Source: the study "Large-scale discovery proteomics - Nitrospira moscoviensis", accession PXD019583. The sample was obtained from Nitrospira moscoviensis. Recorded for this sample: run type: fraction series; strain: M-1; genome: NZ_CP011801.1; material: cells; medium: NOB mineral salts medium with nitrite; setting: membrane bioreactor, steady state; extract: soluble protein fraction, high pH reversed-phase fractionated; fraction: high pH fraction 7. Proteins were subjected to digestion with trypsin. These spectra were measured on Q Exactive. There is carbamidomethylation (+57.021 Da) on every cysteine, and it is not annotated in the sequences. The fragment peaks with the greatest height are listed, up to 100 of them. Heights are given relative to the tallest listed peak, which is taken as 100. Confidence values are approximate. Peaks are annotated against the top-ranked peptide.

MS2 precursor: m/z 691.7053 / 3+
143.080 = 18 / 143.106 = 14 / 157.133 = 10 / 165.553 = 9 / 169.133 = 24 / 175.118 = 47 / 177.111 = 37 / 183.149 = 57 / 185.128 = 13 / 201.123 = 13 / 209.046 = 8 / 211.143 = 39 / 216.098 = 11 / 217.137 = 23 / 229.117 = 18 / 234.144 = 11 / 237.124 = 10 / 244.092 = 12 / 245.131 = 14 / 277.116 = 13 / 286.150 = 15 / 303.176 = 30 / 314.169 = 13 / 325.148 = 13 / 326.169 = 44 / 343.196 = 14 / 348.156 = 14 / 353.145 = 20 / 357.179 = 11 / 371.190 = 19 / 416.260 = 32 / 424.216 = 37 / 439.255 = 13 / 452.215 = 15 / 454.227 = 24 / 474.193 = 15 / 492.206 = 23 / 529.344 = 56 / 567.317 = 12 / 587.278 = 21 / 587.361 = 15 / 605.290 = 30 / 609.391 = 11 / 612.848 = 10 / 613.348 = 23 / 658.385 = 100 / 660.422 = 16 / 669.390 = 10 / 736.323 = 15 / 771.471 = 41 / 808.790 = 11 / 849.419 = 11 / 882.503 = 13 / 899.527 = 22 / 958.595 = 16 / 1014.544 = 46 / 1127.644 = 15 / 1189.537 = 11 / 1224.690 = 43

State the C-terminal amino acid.
R (arginine).

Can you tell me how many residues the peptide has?
Its length is 18 residues.

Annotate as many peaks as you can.
157.133 [internal AL-CO] | 175.118 [y1] | 183.149 [internal LP-CO] | 185.128 [internal AL] | 201.123 [internal LD-CO] | 211.143 [internal LP] | 216.098 [internal DQ-CO] | 217.137 [internal LM-CO] | 229.117 [internal LD] | 244.092 [internal DQ] | 245.131 [internal LM] | 277.116 [internal FE] | 286.150 [y2-NH3] | 303.176 [y2] | 314.169 [internal EAL] | 326.169 [internal PLD] | 348.156 [internal FEA] | 371.190 [internal QLE] | 416.260 [y3] | 439.255 [internal LPLD] | 454.227 [internal PLDQ] | 474.193 [b5-H2O] | 492.206 [b5] | 529.344 [y4] | 587.278 [b6-H2O] | 605.290 [b6] | 612.848 [y10++] | 658.385 [y5] | 669.390 [y11++] | 736.323 [b7] | 771.471 [y6] | 849.419 [b8] | 882.503 [y7-NH3] | 899.527 [y7] | 1014.544 [y8] | 1127.644 [y9] | 1224.690 [y10]

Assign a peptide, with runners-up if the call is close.
SGFEALMLPLDQLELLQR
Confidence: 99%
Other candidates: -

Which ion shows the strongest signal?
That peak, m/z 658.385, is y5: the last 5 residues (ELLQR), charge 1+.